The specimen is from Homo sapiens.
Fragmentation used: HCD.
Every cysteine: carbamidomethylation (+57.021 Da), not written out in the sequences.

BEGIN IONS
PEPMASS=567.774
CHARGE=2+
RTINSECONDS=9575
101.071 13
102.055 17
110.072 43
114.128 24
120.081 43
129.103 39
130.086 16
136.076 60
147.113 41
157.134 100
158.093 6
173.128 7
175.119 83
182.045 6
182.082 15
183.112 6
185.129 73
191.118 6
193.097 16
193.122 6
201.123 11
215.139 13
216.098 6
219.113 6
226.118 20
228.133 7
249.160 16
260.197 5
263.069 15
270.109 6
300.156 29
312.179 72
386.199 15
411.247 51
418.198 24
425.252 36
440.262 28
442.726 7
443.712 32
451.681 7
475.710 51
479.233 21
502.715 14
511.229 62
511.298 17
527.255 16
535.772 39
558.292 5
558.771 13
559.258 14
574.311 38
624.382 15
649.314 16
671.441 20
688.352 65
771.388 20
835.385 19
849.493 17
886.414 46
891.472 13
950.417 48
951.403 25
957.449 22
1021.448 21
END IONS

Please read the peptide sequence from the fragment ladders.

Precursor m/z = 567.774, charge = 2+, neutral mass = 1133.533 Da.

y ladder, starting at 19.018 for water plus a proton, read from the C-terminus:
y1 175.119: +156.101 = R
y2 312.179: +137.060 = H
y3 411.247: +99.068 = V
y4 574.311: +163.064 = Y
y5 688.352: +114.041 = N
y6 835.385: +147.033 = M(+15.99)
y7 950.417: +115.032 = D
y8 1021.448: +71.031 = A
The whole peptide (MH+) lies 113.09 above the last y ion, matching L/I

b series read N-terminus first; origin at a proton (1.007):
b2 185.129: +184.122 = a gap, perhaps A + L/I
b3 300.156: +115.027 = D

Match: LADM[Oxidation]NYVHR, calculated mass 1133.529 Da. The mass differences alone cannot distinguish L from I.

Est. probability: 99%
Peaks accounted for: 110.07 (H immonium), 136.08 (Y immonium), 157.13 (a2), 158.09 (y1-NH3), 175.12 (y1), 185.13 (b2), 263.07 (int(DM[Oxidation])), 300.16 (b3), 312.18 (y2), 386.20 (y6-CH4SO^2), 411.25 (y3), 418.20 (y6^2), 443.71 (y7-CH4SO^2), 475.71 (y7^2), 479.23 (y8-CH4SO^2), 502.72 (y8-NH3^2), 511.23 (y8^2), 535.77 (prec-CH4SO^2), 558.77 (prec-H2O^2), 559.26 (prec-NH3^2), 574.31 (y4), 688.35 (y5), 771.39 (y6-CH4SO), 835.39 (y6), 886.41 (y7-CH4SO), 950.42 (y7), 957.45 (y8-CH4SO), 1021.45 (y8)